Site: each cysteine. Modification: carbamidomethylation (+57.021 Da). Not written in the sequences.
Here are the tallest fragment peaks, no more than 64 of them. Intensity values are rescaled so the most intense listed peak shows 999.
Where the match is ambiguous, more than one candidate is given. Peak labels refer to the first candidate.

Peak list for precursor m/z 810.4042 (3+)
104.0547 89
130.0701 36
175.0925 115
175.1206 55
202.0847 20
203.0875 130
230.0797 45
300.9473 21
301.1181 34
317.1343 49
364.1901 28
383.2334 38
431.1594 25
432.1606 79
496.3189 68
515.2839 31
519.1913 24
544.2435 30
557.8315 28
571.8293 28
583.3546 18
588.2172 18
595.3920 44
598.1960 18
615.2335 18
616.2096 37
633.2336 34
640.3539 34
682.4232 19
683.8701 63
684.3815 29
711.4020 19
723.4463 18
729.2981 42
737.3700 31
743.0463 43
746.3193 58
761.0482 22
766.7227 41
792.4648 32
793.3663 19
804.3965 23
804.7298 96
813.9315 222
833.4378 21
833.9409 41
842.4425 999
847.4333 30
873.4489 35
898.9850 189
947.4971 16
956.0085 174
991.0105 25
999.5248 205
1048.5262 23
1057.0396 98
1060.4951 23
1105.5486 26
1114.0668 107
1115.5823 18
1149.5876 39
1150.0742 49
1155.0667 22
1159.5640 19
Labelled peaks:
imm. M: 104.0547
a2+: 175.0925
y1+: 175.1206
int SN: 202.0847
b2+: 203.0875
int ND: 230.0797
int AND: 301.1181
b3+: 317.1343
int NDSN: 431.1594
b4+: 432.1606
y9++: 515.2839
b5+: 519.1913
y10++: 571.8293
b6-H2O+: 615.2335
b6-NH3+: 616.2096
b6+: 633.2336
y11++: 640.3539
y12++: 683.8701
b7-NH3+: 729.2981
y20+++: 743.0463
b7+: 746.3193
y21+++: 766.7227
prec-H2O+++: 804.3965
prec-NH3+++: 804.7298
y14++: 813.9315
y15-H2O++: 833.4378
y15-NH3++: 833.9409
y15++: 842.4425
y8+: 873.4489
y16++: 898.9850
y17-NH3++: 947.4971
y17++: 956.0085
y18-NH3++: 991.0105
y18++: 999.5248
y19-NH3++: 1048.5262
y19++: 1057.0396
y20-NH3++: 1105.5486
y20++: 1114.0668
y21++: 1149.5876
Assignment: MANDSNIGPYSHLRPNSTIGER, 99%
Modifications: none | Calculated monoisotopic mass: 2428.1554 Da | Share of listed intensity explained: 83% | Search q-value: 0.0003 | Protein: Bifunctional protein GlmU (glmU, A0AAW8R9D3) | Residues: 320-341 | Observed mass: 2428.191 Da | Residues whose order the peaks leave open: P9-Y10, P15-E21

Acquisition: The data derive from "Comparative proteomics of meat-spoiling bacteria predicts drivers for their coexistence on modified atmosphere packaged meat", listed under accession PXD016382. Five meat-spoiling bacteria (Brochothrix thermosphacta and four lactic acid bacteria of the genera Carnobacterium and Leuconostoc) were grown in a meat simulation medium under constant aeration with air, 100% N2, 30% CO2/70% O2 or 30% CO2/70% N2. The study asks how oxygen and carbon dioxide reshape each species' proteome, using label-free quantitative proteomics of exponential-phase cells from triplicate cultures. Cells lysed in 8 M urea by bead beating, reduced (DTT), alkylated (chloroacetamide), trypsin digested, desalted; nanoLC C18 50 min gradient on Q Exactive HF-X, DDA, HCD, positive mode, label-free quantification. Recorded for this sample: material: bacterial cells; medium: meat simulation medium; time: exponential growth phase. Cleaved with trypsin. Setup: Q Exactive HF-X, HCD.